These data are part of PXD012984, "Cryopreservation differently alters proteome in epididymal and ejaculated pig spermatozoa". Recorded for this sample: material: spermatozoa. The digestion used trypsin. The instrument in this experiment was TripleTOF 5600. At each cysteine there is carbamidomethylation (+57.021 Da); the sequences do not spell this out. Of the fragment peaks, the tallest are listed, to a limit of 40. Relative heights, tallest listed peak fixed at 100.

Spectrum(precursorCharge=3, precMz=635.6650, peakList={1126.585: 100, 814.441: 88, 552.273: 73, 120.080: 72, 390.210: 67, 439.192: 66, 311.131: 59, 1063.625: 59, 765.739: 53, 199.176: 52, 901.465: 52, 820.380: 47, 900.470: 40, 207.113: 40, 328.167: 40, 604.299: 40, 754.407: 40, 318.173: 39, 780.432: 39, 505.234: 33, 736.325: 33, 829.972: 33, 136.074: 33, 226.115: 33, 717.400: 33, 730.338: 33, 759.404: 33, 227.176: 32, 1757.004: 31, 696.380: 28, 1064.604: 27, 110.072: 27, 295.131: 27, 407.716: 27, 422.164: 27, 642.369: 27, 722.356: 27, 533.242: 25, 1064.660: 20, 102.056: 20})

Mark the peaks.
y_3 +SQR 390.210 | y_4 +D 505.234 | y_5 +V 604.299 | y_6 +L 717.400 | y_7 +P 814.441 | y_8 +S 901.465 | y_10 +PQ 1126.585 | b_3 +[Gln->pyro-Glu]-QAQ 311.131 | b_4 +Q 439.192 | b_5 +I 552.273 | b_4-NH3 422.164

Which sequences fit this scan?
[Gln->pyro-Glu]-QAQQIVQPQSPLVDSQR (99%)

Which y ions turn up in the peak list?
y3, y4, y5, y6, y7, y8 and y10.

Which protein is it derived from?
Fibronectin (FN1, A0A8D1VDG8), residues 32 to 48 (not unique: other genes encoding it, 10).